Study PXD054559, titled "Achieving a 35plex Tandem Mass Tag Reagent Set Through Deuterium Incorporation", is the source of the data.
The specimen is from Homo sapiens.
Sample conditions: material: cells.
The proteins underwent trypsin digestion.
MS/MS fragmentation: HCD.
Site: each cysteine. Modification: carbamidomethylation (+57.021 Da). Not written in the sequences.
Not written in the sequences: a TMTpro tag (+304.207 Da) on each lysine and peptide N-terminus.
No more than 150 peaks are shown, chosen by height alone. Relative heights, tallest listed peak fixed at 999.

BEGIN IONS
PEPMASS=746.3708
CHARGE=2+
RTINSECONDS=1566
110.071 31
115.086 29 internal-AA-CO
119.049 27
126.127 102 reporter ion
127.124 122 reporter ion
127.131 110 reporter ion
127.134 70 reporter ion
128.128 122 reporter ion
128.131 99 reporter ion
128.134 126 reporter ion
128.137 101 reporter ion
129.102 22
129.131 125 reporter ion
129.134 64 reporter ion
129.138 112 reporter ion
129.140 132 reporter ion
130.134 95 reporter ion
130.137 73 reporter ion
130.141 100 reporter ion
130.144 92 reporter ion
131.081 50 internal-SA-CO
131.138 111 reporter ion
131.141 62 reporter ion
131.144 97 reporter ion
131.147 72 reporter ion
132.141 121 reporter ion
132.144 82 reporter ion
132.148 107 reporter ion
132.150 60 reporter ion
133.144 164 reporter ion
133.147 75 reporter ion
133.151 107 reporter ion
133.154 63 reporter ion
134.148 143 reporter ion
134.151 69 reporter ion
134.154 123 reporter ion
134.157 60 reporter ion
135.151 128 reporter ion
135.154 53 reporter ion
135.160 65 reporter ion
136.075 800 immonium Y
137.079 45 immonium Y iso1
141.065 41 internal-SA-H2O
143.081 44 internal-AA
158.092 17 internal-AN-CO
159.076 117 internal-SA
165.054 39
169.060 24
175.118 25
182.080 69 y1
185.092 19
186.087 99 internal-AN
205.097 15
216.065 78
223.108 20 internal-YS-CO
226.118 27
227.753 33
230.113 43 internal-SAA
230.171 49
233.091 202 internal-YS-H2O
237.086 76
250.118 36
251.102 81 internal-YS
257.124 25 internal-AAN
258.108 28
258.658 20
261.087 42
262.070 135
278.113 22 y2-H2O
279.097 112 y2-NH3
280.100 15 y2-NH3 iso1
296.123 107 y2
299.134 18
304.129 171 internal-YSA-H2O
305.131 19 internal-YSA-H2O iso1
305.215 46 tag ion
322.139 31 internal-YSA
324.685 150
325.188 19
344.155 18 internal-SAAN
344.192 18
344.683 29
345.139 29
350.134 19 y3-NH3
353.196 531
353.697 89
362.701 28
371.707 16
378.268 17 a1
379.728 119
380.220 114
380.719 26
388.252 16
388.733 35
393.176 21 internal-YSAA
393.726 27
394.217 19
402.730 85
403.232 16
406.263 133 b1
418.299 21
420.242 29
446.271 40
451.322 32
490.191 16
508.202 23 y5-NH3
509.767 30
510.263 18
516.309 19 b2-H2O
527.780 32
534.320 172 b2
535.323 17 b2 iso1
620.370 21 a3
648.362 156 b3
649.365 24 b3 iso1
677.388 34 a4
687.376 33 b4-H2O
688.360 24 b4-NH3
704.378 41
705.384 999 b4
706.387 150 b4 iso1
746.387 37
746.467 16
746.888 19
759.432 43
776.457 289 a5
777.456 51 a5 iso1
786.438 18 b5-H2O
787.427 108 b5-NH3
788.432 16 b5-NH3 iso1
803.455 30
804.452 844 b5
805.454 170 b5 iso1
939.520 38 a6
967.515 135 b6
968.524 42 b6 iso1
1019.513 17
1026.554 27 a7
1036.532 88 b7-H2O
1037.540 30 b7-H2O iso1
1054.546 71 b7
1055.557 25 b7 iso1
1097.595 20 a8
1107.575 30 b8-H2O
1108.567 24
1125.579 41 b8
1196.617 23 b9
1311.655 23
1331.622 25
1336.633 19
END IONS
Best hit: TQNGVYSAANY
Estimated confidence: secure, 99%
PTMs: only the fixed ones; Error: -3.7 ppm; Explained intensity: 78%; Bonds covered: 10 of 10; Specificity: one end was not made by the enzyme; Stretches of unproven order: none